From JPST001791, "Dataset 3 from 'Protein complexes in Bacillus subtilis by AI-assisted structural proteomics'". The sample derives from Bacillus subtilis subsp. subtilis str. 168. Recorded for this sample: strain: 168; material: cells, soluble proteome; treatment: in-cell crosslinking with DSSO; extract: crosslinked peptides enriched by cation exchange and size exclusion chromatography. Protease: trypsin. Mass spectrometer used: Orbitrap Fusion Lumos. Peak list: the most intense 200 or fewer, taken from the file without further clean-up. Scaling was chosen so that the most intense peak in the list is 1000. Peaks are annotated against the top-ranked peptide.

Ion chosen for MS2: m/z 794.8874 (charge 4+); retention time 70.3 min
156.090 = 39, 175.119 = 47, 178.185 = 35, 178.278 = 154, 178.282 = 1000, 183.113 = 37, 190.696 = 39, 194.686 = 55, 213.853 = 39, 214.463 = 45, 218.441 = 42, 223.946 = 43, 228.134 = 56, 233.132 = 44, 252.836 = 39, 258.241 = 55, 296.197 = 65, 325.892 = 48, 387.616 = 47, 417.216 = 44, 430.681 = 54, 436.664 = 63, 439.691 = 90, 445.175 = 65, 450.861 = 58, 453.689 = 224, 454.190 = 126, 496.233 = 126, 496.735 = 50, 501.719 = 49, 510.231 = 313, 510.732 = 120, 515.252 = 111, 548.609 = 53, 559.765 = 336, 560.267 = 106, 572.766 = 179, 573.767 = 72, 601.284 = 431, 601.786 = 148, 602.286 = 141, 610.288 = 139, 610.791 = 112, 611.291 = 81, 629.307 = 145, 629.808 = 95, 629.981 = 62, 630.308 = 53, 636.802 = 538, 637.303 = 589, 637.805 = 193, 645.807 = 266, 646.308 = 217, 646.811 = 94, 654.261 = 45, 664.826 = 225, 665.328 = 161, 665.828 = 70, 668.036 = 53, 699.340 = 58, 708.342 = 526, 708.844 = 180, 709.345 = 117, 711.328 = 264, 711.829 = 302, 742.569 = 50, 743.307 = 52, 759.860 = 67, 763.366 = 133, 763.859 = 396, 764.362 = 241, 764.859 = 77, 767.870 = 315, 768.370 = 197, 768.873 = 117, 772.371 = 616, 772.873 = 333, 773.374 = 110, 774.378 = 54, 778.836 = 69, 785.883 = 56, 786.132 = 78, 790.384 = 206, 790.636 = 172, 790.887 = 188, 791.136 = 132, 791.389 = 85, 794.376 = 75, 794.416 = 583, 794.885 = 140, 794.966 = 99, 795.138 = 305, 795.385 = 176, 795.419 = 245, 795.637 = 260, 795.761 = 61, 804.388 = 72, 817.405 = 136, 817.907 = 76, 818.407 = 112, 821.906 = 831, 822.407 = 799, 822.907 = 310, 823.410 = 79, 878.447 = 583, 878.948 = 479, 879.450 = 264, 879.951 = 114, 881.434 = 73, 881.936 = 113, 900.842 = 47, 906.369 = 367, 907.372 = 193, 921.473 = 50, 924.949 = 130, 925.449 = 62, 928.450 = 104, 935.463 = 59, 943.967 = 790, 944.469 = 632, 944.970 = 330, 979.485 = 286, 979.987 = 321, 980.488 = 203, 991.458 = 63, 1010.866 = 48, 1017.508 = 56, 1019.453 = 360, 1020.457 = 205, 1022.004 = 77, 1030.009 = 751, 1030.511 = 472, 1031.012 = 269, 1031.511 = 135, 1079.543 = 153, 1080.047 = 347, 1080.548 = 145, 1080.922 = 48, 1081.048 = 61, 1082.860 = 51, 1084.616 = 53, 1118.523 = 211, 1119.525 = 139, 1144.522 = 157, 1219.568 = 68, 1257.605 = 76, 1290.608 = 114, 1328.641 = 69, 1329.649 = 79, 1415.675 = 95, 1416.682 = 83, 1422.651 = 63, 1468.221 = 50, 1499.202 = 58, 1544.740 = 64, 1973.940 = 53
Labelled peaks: 175.119 y_1 +R; 928.450 y_8; 515.252 y_9++ +T; 1144.522 y_10 +D; 572.766 y_10++; 1257.605 y_11 +L; 629.307 y_11++; 1328.641 y_12 +A; 664.826 y_12++; 1415.675 y_13 +S; 708.342 y_13++; 772.371 y_14++ +Q; 821.906 y_15++ +V; 878.447 y_16++ +L; 943.967 y_17++ +M; 979.485 y_18++ +A; 1030.009 y_19++ +T; 1079.543 y_20++ +V; 743.307 b_6; 906.369 b_7 +Y; 453.689 b_7++; 1019.453 b_8 +I; 510.231 b_8++; 1118.523 b_9 +V; 559.765 b_9++; 1219.568 b_10 +T; 610.288 b_10++; 1290.608 b_11 +A; 645.807 b_11++; 711.328 b_12++ +M; 767.870 b_13++ +L; 817.405 b_14++ +V; 881.434 b_15++ +Q; 924.949 b_16++ +S; 699.340 y_13-H2O++; 763.366 y_14-H2O++; 763.859 y_14-NH3++; 445.175 b_7-NH3++; 501.719 b_8-NH3++; 601.284 b_10-H2O++; 636.802 b_11-H2O++; 991.458 a_8; 790.384 p-H2O++++; 790.636 p-NH3++++; 794.885 p++++; 228.134 VQ internal; 417.216 TAML internal; 454.190 b_7++ 13C; 510.732 b_8++ 13C; 560.267 b_9++ 13C; 601.786 b_10-H2O++ 13C; 602.286 b_10-H2O++ 13C2; 610.791 b_10++ 13C; 611.291 b_10++ 13C2; 629.808 y_11++ 13C; 630.308 y_11++ 13C2; 637.303 b_11-H2O++ 13C; 637.805 b_11-H2O++ 13C2; 646.308 b_11++ 13C; 646.811 b_11++ 13C2; 665.328 y_12++ 13C; 665.828 y_12++ 13C2; 708.844 y_13++ 13C; 709.345 y_13++ 13C2; 711.829 b_12++ 13C; 764.362 y_14-NH3++ 13C; 764.859 y_14-NH3++ 13C2; 768.370 b_13++ 13C; 768.873 b_13++ 13C2; 772.873 y_14++ 13C; 773.374 y_14++ 13C2; 790.887 p-NH3++++ 13C; 791.136 p-NH3++++ 13C2; 791.389 p-NH3++++ 13C3; 795.138 p++++ 13C; 795.385 p++++ 13C2; 795.637 p++++ 13C3; 817.907 b_14++ 13C; 818.407 b_14++ 13C2; 822.407 y_15++ 13C; 822.907 y_15++ 13C2; 823.410 y_15++ 13C3; 878.948 y_16++ 13C; 879.450 y_16++ 13C2; 879.951 y_16++ 13C3; 881.936 b_15++ 13C; 907.372 b_7 13C; 925.449 b_16++ 13C; 944.469 y_17++ 13C; 944.970 y_17++ 13C2; 979.987 y_18++ 13C; 980.488 y_18++ 13C2; 1020.457 b_8 13C; 1030.511 y_19++ 13C; 1031.012 y_19++ 13C2; 1031.511 y_19++ 13C3; 1080.047 y_20++ 13C; 1080.548 y_20++ 13C2; 1081.048 y_20++ 13C3; 1119.525 b_9 13C; 1329.649 y_12 13C; 1416.682 y_13 13C
First choice: NNDRENYIVTAMLVQSALDTHDEVTTAR 99%
Theoretical neutral mass: 3175.5204 Da
Error: +0.0 ppm
Intensity explained: 82%
Measured neutral mass: 3175.520 Da
Residues whose order the peaks leave open: N1-N6, H21-A27